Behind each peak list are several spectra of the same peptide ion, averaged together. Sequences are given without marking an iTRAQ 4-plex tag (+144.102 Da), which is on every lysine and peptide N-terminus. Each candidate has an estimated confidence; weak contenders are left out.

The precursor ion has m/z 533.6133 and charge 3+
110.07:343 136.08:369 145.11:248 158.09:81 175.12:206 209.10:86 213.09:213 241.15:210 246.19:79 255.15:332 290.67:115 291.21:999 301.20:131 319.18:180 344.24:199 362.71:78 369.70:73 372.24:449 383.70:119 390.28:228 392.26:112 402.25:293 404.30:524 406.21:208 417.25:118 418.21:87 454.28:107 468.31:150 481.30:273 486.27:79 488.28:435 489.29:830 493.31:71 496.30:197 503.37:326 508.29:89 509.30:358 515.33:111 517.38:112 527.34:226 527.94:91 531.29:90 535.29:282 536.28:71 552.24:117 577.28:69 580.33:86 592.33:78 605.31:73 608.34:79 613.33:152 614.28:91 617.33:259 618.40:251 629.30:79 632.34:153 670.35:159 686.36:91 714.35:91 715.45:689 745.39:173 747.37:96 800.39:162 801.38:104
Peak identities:
mz,ion
175.12,y_1
418.21,y_3
531.29,y_4
632.34,y_5
747.37,y_6
496.30,b_3
362.71,b_5++
158.09,y_1-NH3
468.31,a_3
527.94,precursor-NH3+++
110.07,imm(H)
145.11,intact tag
Best match: TIHIDQDTLENR
Confidence: fairly high
Molecular formula: C64[13C]3H111N20[15N]O24; Bond coverage: 7 of 11; Order not shown by the fragments: T1-H3, I4-D5, E10-N11

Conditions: Derived from Plasmodium falciparum. The peptide ions were fragmented by HCD.